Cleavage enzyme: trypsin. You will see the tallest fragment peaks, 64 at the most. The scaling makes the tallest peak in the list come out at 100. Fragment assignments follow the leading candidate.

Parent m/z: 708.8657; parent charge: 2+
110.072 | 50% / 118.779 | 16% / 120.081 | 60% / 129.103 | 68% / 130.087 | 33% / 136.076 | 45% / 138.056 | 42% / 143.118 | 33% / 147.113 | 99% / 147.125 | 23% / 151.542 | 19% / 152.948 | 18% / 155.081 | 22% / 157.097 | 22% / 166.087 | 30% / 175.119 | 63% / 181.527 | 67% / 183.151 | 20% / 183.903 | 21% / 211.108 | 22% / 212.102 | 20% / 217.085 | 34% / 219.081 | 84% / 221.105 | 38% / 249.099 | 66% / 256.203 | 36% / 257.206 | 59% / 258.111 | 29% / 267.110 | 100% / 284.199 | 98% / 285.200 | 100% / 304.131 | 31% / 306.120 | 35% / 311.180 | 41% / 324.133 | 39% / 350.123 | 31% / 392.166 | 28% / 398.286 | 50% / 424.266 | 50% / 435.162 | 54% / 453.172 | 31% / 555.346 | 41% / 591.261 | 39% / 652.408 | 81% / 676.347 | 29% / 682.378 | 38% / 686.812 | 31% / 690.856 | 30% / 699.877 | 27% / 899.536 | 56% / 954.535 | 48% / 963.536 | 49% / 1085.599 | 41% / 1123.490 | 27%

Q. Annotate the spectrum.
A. y1 at 147.113; b2 at 219.081; y6 at 652.408; y1-H2O at 129.103; y9 at 954.535; y5 at 555.346; y1-NH3 at 130.087; b3 at 350.123; parent-H2O^2 at 699.877; b2-CH4SO at 155.081

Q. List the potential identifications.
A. AM[+15.9949]MLSTNPPPITK [0.90]; or AMM[+15.9949]LSTNPPPITK [0.05]
The fragments leave the site open.

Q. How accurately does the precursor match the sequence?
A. The deviation from the calculated m/z of 708.8649 is +1.1 ppm.

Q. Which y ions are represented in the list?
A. y1, y5, y6 and y9.

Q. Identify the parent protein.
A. IGF-II mRNA-binding protein, isoform L (Imp, M9NF14), residues 524 to 536.